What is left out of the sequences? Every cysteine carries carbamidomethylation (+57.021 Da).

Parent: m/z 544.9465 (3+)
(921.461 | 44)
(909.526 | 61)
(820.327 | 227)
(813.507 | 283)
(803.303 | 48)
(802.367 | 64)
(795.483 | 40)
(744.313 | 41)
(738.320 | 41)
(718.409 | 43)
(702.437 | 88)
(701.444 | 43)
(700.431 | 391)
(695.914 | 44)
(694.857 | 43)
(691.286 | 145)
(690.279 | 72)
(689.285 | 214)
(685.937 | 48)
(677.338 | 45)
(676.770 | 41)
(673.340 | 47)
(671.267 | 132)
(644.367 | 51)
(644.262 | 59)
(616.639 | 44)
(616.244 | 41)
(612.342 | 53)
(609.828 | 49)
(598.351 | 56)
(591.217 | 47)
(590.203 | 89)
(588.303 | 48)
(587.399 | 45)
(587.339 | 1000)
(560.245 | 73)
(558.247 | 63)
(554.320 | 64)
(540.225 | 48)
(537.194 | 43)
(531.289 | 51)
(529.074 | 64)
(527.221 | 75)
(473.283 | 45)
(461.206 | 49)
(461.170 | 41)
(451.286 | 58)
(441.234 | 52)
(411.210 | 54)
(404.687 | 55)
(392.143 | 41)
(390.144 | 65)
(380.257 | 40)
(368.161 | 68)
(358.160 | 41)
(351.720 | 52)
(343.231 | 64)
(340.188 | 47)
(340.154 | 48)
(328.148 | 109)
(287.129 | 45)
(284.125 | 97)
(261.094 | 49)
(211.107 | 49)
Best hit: MEEVEAMLLPETLK
Probability: 90%
Other contenders: none in contention
Modified residues: none; Calculated mass: 1631.8150 Da; Precursor mass error: +1.6 ppm; Bonds covered: 5 of 13; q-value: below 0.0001; Protein match: Alpha-1-antichymotrypsin (SERPINA3, P01011); Residues: 284-297; Species: Homo sapiens; Measured neutral mass: 1631.818 Da; Stretches of unproven order: M1-E2, E3-A6, P10-K14
Peak assignments: 261.094 -> b2, 340.188 -> int. LPE, 343.231 -> y3-H2O, 441.234 -> int. LPET, 587.339 -> y5, 671.267 -> b6-H2O, 689.285 -> b6, 700.431 -> y6, 795.483 -> y7-H2O, 813.507 -> y7, 820.327 -> b7

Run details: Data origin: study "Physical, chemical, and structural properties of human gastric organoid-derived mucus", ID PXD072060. Species listed for the study: Homo sapiens and Sus scrofa domesticus. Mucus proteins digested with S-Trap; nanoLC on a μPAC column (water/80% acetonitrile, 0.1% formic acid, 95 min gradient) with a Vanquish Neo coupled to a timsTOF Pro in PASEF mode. The digestion used trypsin. The spectra were recorded on Bruker Daltonics timsTOF series.